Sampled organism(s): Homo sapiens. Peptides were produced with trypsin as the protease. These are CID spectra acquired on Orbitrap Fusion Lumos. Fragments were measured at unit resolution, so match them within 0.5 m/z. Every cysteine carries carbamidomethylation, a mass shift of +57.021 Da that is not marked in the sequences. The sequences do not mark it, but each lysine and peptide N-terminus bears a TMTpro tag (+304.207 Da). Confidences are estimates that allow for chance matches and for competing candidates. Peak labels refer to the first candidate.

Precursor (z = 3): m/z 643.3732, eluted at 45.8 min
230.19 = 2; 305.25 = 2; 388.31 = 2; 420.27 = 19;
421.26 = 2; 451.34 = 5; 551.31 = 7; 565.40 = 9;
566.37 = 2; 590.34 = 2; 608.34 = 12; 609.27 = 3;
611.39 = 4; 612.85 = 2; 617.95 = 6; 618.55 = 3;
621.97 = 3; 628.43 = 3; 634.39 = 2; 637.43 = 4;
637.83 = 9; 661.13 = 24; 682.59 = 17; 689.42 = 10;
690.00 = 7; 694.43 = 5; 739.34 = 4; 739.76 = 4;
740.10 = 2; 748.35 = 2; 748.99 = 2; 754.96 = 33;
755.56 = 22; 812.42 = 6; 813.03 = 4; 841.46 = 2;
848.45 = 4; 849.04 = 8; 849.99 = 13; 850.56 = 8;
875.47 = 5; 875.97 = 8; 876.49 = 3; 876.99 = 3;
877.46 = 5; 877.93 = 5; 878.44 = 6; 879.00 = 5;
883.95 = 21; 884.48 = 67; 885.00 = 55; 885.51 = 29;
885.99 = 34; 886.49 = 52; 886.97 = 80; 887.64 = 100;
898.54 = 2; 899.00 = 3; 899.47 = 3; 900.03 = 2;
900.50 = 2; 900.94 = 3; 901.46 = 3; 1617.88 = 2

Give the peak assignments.
- b1, 420.27
- b1 isotope, 421.26
- y1, 451.34
- b2, 551.31
- y2, 565.40
- y2 isotope, 566.37
- b3, 608.34
- b3 isotope, 609.27
- b6 2+, 617.95
- prec-H2O 3+, 637.83
- y6 2+, 661.13
- b7 2+, 682.59
- y7 2+, 689.42
- y3, 694.43
- b8 2+, 739.76
- y8 2+, 754.96

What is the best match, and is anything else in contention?
1. DMGPPKENK 99%

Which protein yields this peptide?
Microtubule-associated protein 4 (MAP4, P27816), residues 369 to 377.

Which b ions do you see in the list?
b1, b2, b3, b6, b7 and b8.